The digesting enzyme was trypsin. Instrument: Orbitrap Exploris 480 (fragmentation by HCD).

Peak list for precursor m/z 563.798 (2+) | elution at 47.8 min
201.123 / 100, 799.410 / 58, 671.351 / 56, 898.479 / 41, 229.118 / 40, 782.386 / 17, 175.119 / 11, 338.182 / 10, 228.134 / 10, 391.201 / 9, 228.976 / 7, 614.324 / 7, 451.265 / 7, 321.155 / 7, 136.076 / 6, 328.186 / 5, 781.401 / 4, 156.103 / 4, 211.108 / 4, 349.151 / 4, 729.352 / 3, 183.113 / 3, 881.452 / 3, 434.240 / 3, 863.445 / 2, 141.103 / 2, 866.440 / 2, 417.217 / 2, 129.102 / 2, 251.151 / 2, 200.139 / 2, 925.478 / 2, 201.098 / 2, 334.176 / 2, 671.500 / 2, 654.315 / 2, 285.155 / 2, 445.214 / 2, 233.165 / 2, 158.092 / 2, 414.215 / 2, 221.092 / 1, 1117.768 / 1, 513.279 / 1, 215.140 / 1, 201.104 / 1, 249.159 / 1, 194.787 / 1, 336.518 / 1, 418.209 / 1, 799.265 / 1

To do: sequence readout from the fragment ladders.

A neutral mass of 1125.581 Da follows from the precursor at m/z 563.798 with charge 2+.

y ions, from the C-terminus, starting at water plus a proton (19.018):
y1 175.119: +156.101 = R
y2 338.182: +163.063 = Y
y3 451.265: +113.083 = L/I
y4 614.324: +163.059 = Y
y5 671.351: +57.027 = G
y6 799.410: +128.059 = Q
y7 898.479: +99.069 = V
From the last y ion up to MH+: 228.11 = a gap (could be D + L/I, or E + V, or M + P, in either order)

Stepping through the b ions from the N-terminus, beginning from a proton (1.007):
b2 229.118: +228.111 = a gap (could be D + L/I, or E + V, or M + P, in either order)
b3 328.186: +99.068 = V

Putting the steps together: [228.111]VQGYLYR. This is not a full sequence. L stands for leucine or isoleucine, which have the same mass.

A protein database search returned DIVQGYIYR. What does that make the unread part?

228.111 Da is DI, whose residues add up to 228.111.
The whole peptide comes to 1125.582 Da, against 1125.581 measured.

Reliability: 99%
Annotated peaks:
* 201.123 = a2
* 799.410 = y6
* 671.351 = y5
* 898.479 = y7
* 229.118 = b2
* 782.386 = y6-NH3
* 175.119 = y1
* 338.182 = y2
* 228.134 = VQ internal
* 614.324 = y4
* 451.265 = y3
* 321.155 = y2-NH3
* 136.076 = immonium Y
* 328.186 = b3
* 211.108 = b2-H2O
* 349.151 = QGY internal
* 881.452 = y7-NH3
* 434.240 = y3-NH3
* 200.139 = VQ-CO internal
* 334.176 = GYI internal
* 285.155 = VQG internal
* 158.092 = y1-NH3
* 221.092 = GY internal